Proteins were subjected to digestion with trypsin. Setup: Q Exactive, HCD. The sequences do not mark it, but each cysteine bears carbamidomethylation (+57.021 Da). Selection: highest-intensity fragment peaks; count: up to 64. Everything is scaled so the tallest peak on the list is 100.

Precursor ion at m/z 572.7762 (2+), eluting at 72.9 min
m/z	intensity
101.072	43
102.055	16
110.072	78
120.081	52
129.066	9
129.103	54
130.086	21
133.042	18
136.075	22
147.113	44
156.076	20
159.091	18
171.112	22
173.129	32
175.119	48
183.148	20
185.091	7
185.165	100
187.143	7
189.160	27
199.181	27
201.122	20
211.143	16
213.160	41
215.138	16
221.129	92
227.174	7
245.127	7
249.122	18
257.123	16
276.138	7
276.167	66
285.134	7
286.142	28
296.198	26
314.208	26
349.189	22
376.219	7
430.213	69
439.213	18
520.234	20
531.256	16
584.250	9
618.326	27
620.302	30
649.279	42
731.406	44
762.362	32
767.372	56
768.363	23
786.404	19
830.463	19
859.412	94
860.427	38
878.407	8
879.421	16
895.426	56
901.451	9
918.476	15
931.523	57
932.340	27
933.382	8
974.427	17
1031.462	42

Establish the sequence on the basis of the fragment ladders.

The precursor, m/z 572.7762 with charge state 2+, has neutral mass 1143.538 Da.

y-ion series, C-terminus onward, starting at 19.018 (water plus a proton):
y1 175.119: +156.101 = R
y2 276.167: +101.048 = T
y4 520.234: +244.067 = perhaps D + E (order unknown)
y5 649.279: +129.045 = perhaps E
y6 762.362: +113.083 = L/I
y7 859.412: +97.050 = P
y8 974.427: +115.015 = D
y9 1031.462: +57.035 = G
MH+ - last y ion: 113.08 = L/I

Stepping through the b ions from the N-terminus, beginning from a proton (1.007):
b2 171.112: +170.105 = perhaps A + V, or G + L/I (order unknown)
b3 286.142: +115.030 = D

That gives LGDPL{129.045}{244.067}TR; these steps do not settle the rest. Read L as L or I.

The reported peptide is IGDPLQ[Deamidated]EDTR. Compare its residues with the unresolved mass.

Q[Deamidated] accounts for the 129.045 gap (calc. 129.043).
ED accounts for the 244.067 gap (calc. 244.070).
Its calculated mass is 1143.541 Da, and the precursor gives 1143.538.

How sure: secure
Peak annotations: 175.12 y_1; 276.17 y_2; 520.23 y_4; 649.28 y_5; 762.36 y_6; 859.41 y_7; 430.21 y_7++; 974.43 y_8; 1031.46 y_9; 171.11 b_2; 286.14 b_3; 102.06 imm E